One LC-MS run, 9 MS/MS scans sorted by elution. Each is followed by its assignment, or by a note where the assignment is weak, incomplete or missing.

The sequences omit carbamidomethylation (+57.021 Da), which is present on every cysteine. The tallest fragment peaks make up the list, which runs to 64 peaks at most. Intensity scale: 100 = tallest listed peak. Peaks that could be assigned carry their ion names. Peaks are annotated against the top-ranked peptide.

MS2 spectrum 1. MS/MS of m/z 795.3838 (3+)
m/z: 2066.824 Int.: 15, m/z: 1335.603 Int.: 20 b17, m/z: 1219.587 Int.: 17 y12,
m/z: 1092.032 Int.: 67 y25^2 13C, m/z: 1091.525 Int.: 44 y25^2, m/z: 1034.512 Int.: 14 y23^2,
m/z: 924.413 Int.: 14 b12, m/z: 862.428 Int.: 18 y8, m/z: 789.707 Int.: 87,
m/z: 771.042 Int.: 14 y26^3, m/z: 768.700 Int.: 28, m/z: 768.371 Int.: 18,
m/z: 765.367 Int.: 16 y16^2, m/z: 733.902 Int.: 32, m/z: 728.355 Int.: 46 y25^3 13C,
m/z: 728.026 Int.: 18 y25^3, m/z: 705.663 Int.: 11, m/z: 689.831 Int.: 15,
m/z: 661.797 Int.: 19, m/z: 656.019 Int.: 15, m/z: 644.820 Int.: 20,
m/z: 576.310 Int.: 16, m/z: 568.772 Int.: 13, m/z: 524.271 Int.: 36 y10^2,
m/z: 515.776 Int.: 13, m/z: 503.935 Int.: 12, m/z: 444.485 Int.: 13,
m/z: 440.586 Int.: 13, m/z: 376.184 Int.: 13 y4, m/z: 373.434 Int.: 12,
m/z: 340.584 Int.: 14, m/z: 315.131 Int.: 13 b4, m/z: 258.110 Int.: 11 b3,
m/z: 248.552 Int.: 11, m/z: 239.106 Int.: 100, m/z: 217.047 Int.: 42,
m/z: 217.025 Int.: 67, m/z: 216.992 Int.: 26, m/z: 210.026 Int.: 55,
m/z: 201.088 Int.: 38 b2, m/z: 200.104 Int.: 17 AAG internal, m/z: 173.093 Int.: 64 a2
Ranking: {"AEGGGGGGRPGAPAAGDGKTEQKGGDK isolated at M+2": "probable, 90%"}

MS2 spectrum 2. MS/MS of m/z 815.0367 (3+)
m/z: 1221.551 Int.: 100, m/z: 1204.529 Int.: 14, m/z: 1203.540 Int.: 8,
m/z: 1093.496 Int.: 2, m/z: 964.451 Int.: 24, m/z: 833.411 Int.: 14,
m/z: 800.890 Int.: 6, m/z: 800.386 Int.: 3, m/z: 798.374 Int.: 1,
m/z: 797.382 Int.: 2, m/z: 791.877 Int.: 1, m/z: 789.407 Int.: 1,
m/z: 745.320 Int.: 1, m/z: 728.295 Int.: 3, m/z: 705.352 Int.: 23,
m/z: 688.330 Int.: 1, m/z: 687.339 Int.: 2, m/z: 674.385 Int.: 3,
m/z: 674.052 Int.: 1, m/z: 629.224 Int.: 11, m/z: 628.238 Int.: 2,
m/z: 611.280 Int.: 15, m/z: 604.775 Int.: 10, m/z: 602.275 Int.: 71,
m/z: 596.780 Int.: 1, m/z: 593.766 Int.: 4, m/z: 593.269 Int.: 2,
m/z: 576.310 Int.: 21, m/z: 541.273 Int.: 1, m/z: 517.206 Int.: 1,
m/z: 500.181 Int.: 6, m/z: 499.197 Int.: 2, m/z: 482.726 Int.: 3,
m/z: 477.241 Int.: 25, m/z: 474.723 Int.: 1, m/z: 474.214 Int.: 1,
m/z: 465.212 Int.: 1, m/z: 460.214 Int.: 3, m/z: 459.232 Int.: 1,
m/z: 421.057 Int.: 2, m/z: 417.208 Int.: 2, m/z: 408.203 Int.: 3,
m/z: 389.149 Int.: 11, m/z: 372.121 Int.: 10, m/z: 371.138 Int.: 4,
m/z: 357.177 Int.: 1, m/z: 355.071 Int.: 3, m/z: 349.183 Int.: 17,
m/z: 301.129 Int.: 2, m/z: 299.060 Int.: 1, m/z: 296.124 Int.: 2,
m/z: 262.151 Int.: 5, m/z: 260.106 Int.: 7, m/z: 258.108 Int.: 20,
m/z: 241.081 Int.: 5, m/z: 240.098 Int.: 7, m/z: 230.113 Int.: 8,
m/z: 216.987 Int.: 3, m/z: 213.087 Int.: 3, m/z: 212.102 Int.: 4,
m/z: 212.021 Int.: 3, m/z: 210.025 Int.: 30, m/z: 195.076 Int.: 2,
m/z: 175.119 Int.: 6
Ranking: no confident match

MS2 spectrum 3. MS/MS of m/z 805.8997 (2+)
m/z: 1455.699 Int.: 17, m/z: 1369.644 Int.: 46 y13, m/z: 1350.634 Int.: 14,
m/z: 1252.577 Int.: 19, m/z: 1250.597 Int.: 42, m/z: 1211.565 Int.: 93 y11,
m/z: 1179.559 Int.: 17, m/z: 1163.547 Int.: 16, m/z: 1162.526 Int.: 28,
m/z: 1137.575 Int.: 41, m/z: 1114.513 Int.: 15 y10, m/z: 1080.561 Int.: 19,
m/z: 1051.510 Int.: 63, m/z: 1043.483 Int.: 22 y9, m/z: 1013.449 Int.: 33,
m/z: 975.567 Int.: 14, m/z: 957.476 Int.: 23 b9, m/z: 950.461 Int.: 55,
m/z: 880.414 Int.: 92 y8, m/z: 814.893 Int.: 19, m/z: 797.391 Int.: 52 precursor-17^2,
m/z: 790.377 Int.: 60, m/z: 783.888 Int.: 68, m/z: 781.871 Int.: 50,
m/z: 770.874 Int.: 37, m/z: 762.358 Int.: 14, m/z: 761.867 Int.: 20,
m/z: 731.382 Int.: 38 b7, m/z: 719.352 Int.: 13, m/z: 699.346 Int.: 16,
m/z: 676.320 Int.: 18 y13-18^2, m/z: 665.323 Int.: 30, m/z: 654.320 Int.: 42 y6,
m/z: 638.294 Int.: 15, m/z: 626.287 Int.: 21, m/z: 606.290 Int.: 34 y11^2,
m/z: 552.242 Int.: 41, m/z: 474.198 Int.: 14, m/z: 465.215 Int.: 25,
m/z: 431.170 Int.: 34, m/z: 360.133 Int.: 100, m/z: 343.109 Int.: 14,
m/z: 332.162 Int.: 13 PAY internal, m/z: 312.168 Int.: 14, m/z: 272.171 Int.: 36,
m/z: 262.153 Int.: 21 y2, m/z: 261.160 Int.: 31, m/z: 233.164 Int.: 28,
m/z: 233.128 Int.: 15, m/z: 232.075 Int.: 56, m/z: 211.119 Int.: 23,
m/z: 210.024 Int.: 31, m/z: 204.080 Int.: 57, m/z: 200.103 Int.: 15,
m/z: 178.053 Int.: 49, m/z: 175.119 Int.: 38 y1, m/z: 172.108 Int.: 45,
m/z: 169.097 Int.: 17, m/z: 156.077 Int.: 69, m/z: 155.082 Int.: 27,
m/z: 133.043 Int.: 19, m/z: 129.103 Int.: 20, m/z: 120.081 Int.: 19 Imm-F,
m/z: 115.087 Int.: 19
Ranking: {"GR(me2)GTPAYPESTFGSR": "probable, 85%"}

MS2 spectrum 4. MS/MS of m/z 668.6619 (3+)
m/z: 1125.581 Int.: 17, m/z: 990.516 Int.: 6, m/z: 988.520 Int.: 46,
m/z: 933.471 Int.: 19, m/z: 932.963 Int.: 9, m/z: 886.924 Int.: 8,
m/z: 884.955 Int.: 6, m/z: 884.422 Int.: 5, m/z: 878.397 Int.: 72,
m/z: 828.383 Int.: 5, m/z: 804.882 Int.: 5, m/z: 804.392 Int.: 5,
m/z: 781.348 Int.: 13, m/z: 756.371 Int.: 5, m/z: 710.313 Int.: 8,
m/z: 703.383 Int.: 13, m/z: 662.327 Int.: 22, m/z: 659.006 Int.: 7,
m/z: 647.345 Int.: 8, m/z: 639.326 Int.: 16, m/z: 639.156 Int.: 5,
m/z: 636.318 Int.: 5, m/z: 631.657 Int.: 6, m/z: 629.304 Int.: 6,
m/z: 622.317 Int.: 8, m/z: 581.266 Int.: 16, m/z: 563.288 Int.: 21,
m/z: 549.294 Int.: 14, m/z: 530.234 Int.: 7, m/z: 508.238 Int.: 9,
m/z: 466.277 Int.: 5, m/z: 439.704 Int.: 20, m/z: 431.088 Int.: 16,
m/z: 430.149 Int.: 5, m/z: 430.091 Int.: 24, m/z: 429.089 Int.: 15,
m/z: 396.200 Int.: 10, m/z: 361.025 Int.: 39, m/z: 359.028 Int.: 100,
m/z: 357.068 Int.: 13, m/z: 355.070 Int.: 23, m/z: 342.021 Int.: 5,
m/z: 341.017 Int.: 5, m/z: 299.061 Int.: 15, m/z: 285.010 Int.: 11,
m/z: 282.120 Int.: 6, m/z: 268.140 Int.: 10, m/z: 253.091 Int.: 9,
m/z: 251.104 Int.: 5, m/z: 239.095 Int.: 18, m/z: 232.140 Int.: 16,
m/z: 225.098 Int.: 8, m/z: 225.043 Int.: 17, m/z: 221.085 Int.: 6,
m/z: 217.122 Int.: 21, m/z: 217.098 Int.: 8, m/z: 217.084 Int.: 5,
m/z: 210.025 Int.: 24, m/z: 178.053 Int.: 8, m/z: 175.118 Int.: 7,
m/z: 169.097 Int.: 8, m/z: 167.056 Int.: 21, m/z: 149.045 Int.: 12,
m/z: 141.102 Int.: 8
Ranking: not identified

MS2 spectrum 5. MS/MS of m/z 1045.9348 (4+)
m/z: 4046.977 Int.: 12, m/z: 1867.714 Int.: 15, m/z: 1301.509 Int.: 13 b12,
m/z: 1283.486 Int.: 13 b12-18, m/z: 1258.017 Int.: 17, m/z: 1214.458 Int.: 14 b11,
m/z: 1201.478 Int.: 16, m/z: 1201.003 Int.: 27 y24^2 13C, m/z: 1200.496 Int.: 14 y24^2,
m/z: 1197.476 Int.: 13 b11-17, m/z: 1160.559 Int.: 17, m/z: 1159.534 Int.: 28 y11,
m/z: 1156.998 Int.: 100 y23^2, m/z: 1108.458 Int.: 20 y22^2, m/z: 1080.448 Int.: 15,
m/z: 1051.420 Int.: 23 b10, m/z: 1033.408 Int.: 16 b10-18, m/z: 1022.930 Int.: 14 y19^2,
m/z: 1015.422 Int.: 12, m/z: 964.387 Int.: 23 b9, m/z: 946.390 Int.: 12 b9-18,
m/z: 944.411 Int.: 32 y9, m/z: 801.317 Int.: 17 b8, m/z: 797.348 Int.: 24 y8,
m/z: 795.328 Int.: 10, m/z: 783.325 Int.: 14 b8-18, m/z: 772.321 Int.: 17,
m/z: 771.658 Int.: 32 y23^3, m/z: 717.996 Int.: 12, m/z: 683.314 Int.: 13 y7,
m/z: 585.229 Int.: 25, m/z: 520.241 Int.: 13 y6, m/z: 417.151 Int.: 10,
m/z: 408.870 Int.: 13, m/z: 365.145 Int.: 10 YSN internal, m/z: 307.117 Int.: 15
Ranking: {"GYNHGQGSYSYSNSYNSPGGGGGSDYNYESKFNYSGSGGR isolated at M+2": "favoured, 80%", "GYNHGQGSYSYSNSYN(deam)SPGGGGGSDYNYESKFNYSGSGGR isolated at M+1": "outside chance, 10%"}
The extra dalton could be deamidation or an isotope peak.

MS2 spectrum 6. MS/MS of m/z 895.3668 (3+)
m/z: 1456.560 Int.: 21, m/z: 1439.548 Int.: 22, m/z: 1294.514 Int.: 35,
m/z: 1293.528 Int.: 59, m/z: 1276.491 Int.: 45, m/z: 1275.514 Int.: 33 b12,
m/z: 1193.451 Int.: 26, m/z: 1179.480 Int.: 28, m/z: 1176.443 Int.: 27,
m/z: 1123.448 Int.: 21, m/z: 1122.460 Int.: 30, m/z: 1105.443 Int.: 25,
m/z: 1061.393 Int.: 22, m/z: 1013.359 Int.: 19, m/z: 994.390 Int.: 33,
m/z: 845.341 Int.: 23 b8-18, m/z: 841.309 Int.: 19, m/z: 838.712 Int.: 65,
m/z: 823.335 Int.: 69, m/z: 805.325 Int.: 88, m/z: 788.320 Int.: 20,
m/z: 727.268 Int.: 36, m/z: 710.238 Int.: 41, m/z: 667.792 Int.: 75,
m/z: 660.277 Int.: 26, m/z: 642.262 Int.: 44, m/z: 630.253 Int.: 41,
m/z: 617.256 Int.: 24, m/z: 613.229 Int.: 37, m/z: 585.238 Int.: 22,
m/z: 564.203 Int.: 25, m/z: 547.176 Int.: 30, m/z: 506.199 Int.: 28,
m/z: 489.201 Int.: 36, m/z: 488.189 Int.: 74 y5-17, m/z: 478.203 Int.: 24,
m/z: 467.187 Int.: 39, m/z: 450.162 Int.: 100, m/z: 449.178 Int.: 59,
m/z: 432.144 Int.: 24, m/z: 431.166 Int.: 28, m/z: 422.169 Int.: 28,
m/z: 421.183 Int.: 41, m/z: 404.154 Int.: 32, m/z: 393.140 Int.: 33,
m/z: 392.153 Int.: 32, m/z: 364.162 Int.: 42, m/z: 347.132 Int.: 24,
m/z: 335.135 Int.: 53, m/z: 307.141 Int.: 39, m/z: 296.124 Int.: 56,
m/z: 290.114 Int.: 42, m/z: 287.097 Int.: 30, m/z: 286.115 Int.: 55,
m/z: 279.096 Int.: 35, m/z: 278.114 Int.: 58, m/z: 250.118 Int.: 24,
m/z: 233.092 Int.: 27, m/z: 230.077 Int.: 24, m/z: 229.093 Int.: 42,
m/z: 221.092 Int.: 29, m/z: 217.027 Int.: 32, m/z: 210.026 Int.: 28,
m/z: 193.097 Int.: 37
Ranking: {"GEDPFTSETVDPEMEGDDNLGGEDK isolated at M+1": "outside chance, 30%"}

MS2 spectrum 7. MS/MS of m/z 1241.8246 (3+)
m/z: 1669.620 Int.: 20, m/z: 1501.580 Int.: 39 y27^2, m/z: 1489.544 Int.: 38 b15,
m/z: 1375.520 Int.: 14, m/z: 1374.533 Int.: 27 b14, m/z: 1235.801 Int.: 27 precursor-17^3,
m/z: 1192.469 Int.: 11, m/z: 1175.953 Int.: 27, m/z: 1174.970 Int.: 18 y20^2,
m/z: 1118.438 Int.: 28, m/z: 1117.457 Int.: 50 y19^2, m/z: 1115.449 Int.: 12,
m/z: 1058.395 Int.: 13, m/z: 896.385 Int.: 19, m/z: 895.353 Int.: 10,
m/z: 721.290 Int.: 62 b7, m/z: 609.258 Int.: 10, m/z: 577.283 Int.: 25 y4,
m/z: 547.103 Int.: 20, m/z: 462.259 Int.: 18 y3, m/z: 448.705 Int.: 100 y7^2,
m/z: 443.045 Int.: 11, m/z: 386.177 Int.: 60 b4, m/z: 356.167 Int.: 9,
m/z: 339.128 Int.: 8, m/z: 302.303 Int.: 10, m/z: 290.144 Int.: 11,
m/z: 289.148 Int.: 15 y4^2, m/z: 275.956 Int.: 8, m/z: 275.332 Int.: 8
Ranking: {"RGGDGYDGGYGGFDDYGGYNNYGYGNDGFDDRMR isolated at M+1": "uncertain, 60%"}

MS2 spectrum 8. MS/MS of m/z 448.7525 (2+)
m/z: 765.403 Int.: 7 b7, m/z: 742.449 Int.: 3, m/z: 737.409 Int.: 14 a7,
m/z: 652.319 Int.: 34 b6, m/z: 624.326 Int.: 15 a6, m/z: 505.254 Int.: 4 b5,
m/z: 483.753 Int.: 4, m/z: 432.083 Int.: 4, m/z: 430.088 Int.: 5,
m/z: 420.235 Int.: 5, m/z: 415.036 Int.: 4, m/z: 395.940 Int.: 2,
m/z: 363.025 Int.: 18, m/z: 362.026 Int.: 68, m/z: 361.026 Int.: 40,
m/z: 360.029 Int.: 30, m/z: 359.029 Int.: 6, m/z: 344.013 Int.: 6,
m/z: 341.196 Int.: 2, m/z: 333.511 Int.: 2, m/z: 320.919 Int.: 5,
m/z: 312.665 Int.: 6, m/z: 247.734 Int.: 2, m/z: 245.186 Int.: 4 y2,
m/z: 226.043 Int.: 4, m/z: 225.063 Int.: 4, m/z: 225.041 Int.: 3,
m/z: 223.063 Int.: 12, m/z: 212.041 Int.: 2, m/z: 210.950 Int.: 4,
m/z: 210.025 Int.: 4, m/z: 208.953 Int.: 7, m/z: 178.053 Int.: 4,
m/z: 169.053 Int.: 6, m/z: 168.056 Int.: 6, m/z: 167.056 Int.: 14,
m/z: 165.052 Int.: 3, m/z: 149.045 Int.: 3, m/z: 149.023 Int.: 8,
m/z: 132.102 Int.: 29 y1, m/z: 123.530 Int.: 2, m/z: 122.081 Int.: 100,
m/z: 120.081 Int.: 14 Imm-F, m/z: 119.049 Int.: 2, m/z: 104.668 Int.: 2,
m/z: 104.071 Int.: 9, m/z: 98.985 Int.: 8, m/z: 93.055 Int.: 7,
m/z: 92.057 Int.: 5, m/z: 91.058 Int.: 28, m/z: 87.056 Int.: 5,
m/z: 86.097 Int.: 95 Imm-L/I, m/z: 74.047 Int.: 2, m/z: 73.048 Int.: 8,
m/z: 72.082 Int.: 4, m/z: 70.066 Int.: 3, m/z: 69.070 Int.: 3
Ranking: {"SRGFGFIL": "outside chance, 30%"}

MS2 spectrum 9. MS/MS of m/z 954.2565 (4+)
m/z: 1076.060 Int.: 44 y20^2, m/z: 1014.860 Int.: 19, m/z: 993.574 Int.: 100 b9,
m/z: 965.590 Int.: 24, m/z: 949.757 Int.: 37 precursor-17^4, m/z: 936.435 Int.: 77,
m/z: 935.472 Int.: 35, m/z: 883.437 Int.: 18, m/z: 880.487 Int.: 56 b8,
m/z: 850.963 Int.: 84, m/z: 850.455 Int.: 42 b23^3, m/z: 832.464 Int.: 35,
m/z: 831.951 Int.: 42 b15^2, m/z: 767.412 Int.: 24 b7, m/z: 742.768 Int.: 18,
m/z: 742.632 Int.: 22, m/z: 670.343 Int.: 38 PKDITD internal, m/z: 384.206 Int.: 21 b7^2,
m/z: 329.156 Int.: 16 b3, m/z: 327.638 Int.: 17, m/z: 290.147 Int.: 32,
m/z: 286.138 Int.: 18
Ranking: {"GRDPVEILIPKDITDPLSLNTCTDEGHVVLASPLK isolated at M+1": "uncertain, 60%"}

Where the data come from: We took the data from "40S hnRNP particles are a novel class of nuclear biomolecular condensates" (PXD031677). Taxonomy: Homo sapiens. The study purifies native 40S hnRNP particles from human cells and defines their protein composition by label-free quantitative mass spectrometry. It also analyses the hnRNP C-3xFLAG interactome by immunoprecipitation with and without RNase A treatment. Peptides were produced with trypsin as the protease.